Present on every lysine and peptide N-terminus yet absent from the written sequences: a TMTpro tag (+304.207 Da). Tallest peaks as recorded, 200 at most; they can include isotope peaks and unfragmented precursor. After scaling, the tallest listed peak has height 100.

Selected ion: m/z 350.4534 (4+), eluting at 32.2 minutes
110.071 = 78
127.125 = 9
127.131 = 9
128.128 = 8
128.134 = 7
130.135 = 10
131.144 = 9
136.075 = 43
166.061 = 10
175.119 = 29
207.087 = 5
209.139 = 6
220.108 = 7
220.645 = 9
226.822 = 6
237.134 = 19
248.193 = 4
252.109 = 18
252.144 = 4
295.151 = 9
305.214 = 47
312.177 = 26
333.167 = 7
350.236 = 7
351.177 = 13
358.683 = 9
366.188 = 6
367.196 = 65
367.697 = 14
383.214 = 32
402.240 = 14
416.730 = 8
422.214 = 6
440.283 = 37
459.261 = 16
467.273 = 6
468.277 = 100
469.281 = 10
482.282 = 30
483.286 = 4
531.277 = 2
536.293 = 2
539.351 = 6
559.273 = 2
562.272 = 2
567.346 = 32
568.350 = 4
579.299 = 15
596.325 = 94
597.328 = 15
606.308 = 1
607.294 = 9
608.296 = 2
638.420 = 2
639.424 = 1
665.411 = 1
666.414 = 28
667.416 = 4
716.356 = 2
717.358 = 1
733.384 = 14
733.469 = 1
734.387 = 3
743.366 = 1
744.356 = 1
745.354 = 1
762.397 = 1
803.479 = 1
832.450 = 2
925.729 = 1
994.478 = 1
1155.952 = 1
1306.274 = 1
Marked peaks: 175.12 y1 | 312.18 y2 | 383.21 y3 | 482.28 y4 | 596.33 y5 | 733.38 y6 | 367.20 y6++ | 832.45 y7 | 416.73 y7++ | 468.28 b1 | 567.35 b2 | 666.41 b3 | 803.48 b4 | 402.24 b4++ | 459.26 b5++ | 295.15 y2-NH3 | 366.19 y3-NH3 | 579.30 y5-NH3 | 716.36 y6-NH3 | 358.68 y6-NH3++ | 440.28 a1 | 539.35 a2 | 638.42 a3 | 209.14 internal-VH-CO | 237.13 internal-VH | 252.11 internal-HN | 351.18 internal-VHN | 422.21 internal-HNVA | 110.07 imm. H | 136.08 imm. Y | 305.21 intact tag | 127.13 tag reporter | 127.13 tag reporter | 128.13 tag reporter | 128.13 tag reporter | 130.14 tag reporter | 131.14 tag reporter | 367.70 y6++ 13C | 469.28 b1 13C | 483.29 y4 13C | 568.35 b2 13C | 597.33 y5 13C | 639.42 a3 13C | 667.42 b3 13C | 717.36 y6-NH3 13C | 734.39 y6 13C
Candidate: YVVHNVAHR (very strong, 99%)
Modifications: only the fixed ones | Chemical formula: C57[13C]7H100N18[15N]2O15 | Monoisotopic mass: 1397.7853 Da | Error: -0.5 ppm | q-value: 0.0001 | Order not fixed by the main ion series: none

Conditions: Proteins were subjected to digestion with trypsin. Data were collected on Orbitrap Fusion Lumos.